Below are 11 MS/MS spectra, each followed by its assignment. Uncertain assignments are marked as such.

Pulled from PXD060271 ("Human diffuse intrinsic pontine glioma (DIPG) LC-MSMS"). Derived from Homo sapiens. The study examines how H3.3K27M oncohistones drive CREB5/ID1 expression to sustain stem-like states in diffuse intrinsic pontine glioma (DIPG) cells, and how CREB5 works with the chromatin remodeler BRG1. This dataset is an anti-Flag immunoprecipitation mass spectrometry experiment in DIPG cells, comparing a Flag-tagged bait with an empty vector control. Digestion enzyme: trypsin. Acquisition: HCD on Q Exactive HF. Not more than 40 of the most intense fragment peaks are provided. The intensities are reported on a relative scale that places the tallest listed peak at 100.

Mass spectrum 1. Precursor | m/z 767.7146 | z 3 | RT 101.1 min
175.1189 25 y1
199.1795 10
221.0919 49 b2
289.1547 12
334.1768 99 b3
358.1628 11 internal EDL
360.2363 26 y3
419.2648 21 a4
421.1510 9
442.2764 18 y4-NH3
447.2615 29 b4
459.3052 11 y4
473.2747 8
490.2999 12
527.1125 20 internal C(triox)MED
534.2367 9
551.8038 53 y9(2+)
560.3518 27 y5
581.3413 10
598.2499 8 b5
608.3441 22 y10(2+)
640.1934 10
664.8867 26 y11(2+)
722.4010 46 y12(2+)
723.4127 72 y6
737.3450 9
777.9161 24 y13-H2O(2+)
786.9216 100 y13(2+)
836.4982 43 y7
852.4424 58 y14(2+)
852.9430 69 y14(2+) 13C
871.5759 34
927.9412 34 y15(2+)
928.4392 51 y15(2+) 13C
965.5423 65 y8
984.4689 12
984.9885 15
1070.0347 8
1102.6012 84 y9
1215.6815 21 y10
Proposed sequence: YGIIC(triox)MEDLIHEIYTVGKR
Assignment confidence: 90%
Error: +1.7 ppm
Share of listed intensity explained: 88%
Backbone bonds with an ion: 16 of 18
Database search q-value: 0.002
Residues the ladder does not order: Y1-G2, G17-K18

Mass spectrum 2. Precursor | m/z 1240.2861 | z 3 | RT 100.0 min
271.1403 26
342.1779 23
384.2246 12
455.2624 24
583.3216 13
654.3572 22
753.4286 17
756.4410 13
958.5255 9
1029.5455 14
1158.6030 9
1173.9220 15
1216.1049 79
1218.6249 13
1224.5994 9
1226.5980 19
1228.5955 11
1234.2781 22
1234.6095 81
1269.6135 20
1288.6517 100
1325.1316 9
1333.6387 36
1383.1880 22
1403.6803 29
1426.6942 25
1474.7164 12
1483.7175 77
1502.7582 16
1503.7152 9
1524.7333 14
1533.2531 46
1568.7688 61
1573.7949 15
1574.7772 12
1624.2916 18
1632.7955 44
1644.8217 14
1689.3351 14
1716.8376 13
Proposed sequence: unassigned

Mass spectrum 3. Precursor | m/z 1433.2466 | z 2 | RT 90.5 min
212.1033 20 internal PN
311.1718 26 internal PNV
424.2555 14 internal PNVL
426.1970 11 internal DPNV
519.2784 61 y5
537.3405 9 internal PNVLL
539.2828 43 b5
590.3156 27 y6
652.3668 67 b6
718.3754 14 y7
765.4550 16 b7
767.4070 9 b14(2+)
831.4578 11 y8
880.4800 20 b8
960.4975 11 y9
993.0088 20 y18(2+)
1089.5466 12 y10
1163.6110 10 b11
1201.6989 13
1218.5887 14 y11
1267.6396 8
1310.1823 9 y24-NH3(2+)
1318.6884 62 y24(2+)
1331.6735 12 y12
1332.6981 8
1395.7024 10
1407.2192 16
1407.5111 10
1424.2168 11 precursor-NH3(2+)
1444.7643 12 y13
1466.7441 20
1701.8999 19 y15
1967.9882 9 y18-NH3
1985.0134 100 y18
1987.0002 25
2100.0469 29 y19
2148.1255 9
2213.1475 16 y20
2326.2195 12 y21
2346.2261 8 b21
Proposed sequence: IDPNVLLDPADEKLLEEEIQAPTSSK as its M+1 isotope
Assignment confidence: 99%
Share of listed intensity explained: 86%
Backbone bonds with an ion: 15 of 25
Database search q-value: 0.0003
Residues the ladder does not order: I1-D2, P3-V5, P9-D11, E12-K13, P22-K26

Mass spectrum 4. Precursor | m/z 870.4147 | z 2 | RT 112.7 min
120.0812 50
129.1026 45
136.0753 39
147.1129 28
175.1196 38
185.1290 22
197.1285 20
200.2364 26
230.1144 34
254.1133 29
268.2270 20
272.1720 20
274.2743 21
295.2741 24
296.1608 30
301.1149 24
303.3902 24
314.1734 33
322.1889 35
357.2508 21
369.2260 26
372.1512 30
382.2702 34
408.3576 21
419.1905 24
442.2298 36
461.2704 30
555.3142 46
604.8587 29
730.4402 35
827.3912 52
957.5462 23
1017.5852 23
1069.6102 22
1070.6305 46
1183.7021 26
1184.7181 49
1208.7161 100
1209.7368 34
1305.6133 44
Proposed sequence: none found

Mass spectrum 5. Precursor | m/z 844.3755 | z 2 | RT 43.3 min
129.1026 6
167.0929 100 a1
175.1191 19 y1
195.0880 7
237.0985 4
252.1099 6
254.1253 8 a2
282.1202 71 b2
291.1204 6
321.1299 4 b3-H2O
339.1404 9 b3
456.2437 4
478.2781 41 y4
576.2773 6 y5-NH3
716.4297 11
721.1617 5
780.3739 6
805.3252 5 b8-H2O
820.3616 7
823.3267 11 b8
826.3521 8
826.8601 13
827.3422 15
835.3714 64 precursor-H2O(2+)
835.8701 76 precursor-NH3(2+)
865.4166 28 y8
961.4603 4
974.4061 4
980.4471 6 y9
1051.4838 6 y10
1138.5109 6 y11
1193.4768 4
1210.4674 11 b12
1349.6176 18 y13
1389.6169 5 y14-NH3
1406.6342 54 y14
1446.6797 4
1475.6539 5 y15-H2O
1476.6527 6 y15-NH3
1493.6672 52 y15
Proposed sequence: H(cam)SGPNSADSANDGFVR
Assignment confidence: 75%
Other possibilities: (cam)-HSGPNSADSANDGFVR, 15%

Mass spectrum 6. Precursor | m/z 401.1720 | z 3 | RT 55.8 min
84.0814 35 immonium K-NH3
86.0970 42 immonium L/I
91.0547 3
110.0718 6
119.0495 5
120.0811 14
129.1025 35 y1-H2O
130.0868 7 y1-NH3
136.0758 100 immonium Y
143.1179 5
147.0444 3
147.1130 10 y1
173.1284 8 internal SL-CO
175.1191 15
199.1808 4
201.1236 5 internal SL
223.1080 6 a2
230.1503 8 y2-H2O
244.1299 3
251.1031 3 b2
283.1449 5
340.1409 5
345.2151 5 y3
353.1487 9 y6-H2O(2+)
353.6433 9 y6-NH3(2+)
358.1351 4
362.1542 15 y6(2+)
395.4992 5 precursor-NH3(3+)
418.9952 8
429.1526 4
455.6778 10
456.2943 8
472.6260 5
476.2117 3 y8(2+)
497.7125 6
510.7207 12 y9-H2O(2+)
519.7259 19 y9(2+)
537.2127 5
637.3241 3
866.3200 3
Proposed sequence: YSLDPENPTK + a calcium ion in place of two protons (+37.947 Da) (site open)
Assignment confidence: 90%

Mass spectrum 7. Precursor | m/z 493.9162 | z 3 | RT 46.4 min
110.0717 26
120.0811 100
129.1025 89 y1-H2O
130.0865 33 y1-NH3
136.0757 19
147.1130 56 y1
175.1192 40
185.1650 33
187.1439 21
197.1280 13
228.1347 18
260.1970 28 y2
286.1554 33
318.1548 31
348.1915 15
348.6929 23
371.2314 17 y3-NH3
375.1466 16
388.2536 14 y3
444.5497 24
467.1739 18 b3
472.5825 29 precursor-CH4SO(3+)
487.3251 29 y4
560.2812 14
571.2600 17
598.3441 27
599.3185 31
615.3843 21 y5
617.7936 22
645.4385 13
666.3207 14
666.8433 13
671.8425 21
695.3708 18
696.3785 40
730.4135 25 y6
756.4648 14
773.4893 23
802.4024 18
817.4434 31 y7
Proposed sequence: M(ox)M(diox)RPVSDQVQIK
Assignment confidence: 85%
Other possibilities: another sequence or form, 15%
Error: +3.1 ppm
Share of listed intensity explained: 36%
Backbone bonds with an ion: 8 of 11
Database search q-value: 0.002
Residues the ladder does not order: M1-R3, P4-V5

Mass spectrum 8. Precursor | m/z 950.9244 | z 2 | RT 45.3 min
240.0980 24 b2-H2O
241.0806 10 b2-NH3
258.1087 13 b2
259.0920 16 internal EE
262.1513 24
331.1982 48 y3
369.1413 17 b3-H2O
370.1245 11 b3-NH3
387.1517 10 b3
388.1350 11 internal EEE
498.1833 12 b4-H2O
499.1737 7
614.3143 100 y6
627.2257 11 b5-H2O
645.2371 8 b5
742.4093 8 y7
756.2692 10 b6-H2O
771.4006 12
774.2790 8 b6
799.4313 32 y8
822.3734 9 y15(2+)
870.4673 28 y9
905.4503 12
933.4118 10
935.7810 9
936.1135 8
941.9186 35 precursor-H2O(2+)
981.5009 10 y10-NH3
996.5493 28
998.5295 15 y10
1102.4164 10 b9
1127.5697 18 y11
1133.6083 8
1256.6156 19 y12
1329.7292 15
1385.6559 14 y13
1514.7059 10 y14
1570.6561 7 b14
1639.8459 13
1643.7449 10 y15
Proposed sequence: EQEEEEEQAGKPGEPSK
Assignment confidence: 99%
Error: +0.4 ppm
Share of listed intensity explained: 78%
Backbone bonds with an ion: 11 of 16
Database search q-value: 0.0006
Residues the ladder does not order: E1-Q2, P12-E14, P15-K17

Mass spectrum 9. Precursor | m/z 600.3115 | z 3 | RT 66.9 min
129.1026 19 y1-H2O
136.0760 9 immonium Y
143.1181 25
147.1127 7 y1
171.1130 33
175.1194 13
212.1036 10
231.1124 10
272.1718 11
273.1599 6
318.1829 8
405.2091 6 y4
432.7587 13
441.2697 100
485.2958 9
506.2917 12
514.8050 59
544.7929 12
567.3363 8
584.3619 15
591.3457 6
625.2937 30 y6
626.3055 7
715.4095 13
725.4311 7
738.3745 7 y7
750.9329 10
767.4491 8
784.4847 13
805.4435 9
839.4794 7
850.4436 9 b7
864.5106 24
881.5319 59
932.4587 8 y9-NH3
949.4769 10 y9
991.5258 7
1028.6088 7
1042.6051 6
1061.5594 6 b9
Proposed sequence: FKGQILM(diox)PNIGYGSNK
Assignment confidence: 35%
Other possibilities: another sequence or form, 65%

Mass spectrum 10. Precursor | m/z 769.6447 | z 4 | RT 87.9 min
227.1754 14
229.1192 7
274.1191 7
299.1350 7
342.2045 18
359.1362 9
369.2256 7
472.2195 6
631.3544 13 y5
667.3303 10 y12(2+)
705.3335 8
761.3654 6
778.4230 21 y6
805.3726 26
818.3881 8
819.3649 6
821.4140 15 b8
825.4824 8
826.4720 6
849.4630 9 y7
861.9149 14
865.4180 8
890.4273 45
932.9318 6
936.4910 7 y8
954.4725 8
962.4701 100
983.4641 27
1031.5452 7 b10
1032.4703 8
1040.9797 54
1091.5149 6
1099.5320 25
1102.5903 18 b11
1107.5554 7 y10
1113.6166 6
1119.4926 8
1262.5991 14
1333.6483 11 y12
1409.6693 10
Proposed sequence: TGSPLDHLPIAPSNLPMPEGNSAFTQQVR as its M+1 isotope
Assignment confidence: 85%
Other possibilities: another sequence or form, 15%
Share of listed intensity explained: 20%
Backbone bonds with an ion: 9 of 28
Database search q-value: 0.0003
Residues the ladder does not order: T1-L8, P9-I10, P12-M17, P18-E19, G20-N21, T25-R29

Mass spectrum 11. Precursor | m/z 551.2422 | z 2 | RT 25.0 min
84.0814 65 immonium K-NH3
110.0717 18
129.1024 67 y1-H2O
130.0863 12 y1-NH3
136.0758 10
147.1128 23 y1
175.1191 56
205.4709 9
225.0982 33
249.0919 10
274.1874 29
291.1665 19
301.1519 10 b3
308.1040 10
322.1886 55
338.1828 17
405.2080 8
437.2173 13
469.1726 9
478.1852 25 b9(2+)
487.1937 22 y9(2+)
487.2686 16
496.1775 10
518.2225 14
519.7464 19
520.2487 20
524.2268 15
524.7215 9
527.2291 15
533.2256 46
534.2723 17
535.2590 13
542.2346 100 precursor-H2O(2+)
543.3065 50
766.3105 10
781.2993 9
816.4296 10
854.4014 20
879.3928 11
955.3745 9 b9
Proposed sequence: KGDSSAEELK and a calcium ion in place of two protons (+37.947 Da), position not fixed by the fragments
Assignment confidence: 25%
Other possibilities: another sequence or form, 75%